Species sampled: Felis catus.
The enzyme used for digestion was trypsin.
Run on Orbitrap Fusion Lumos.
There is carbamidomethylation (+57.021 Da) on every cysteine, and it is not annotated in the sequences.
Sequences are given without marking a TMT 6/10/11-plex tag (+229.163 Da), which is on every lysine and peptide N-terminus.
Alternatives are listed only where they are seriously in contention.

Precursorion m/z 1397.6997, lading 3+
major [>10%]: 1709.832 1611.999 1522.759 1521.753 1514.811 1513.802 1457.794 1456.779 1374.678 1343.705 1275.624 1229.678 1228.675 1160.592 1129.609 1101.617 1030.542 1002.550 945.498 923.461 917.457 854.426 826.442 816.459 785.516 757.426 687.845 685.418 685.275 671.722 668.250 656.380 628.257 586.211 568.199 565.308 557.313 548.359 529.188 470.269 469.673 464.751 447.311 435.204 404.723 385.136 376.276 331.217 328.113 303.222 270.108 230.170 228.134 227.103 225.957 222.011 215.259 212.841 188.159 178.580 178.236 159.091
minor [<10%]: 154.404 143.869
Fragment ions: y1 = 376.28, y2 = 447.31, y3 = 548.36, y4 = 685.42, y5 = 816.46, y6 = 945.50, y8 = 1160.59, y9 = 1275.62, y10 = 1374.68, y10^2 = 687.85, y11 = 1521.75, y12^2 = 854.43, b1 = 331.22, b3 = 557.31, b4 = 656.38, b5 = 757.43, b6 = 917.46, b7 = 1030.54, b8 = 1129.61, b9 = 1228.68, b10 = 1343.71, b11 = 1456.78, b12 = 1513.80, a1 = 303.22, a7 = 1002.55, a8 = 1101.62, internal PE = 227.10, internal VQ = 228.13, internal GPD = 270.11, internal PDD = 328.11, internal GPDD = 385.14, internal TWF = 435.20, imm(W) = 159.09, intact tag = 230.17, b9 isotope = 1229.68, b11 isotope = 1457.79, b12 isotope = 1514.81, y11 isotope = 1522.76
Sequence: TPEVTCLVVDLGPDDSDVQITWFVDNTEMHTAK
Confidence in the match: uncertain
Competing matches: TPEVTCLVVDLGPDDSNVQITWFVDNTEMHTAK at M+1 - uncertain